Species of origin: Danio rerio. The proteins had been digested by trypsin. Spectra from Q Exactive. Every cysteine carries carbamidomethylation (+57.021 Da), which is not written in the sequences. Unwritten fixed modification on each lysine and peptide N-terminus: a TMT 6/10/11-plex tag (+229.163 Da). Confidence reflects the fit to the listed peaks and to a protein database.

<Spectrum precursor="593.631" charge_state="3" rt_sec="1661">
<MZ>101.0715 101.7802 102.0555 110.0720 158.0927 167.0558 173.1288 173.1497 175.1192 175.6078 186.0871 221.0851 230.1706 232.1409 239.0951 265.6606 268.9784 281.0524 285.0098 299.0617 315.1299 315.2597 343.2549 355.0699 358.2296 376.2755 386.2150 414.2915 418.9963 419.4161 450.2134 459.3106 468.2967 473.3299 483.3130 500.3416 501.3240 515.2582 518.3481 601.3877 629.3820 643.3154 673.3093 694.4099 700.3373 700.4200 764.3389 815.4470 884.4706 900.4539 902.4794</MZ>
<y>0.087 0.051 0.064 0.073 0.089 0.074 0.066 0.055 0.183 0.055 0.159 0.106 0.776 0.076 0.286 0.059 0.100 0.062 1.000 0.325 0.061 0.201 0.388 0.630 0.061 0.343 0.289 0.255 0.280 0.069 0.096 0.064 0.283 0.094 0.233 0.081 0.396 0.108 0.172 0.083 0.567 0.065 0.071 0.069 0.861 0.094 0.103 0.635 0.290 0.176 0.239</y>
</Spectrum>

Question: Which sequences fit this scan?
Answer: IASQADSIGQEAM(ox)GR (0.99)

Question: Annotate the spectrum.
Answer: Imm-Q = 101.0715; Imm-E = 102.0555; y1-NH3 = 158.0927; y1 = 175.1192; tag ion = 230.1706; y2 = 232.1409; QAD internal = 315.1299; a1 = 315.2597; b1 = 343.2549; y4-CH4SO = 386.2150; b2 = 414.2915; y4 = 450.2134; a3 = 473.3299; b3-H2O = 483.3130; b3 = 501.3240; y5-CH4SO = 515.2582; a4 = 601.3877; b4 = 629.3820; y6-CH4SO = 643.3154; y7-CH4SO = 700.3373; b5 = 700.4200; y7 = 764.3389; b6 = 815.4470; b7-H2O = 884.4706; y9-CH4SO = 900.4539; b7 = 902.4794